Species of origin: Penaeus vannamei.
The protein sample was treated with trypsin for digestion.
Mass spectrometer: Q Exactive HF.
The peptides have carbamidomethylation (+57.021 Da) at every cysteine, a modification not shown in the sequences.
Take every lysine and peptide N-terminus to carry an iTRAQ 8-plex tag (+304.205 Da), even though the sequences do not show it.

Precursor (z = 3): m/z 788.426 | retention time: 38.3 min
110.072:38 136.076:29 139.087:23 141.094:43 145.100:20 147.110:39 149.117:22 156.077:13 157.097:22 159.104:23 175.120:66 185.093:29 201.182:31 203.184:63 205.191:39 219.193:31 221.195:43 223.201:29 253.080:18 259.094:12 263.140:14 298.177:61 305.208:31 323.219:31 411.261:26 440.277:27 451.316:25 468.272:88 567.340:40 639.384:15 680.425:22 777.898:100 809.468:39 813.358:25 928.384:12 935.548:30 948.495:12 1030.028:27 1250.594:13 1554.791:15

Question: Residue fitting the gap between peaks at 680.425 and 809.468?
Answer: A residue mass of 129.043, that of glutamate (E), matches the observed gap of 129.043.

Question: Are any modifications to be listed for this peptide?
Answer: No modification to report.

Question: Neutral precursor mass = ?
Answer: Neutral mass: 2362.256 Da; formula: (m/z − 1.00728) × 3.

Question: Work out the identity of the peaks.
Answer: y1 +R = 175.120, y6 = 813.358, y7 +D = 928.384, y10 +PPK = 1554.791, y10++ = 777.898, y13++ +VLE = 948.495, b1 +Y = 468.272, b2 +V = 567.340, b3 +L = 680.425, b4 +E = 809.468, a1 = 440.277, Y immonium = 136.076

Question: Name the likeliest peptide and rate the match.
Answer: YVLEPPKDVYCTDR
Chance of being right: 0.99

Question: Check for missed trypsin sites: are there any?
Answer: Yes, 1: after K7.

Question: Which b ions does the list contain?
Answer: b1, b2, b3 and b4.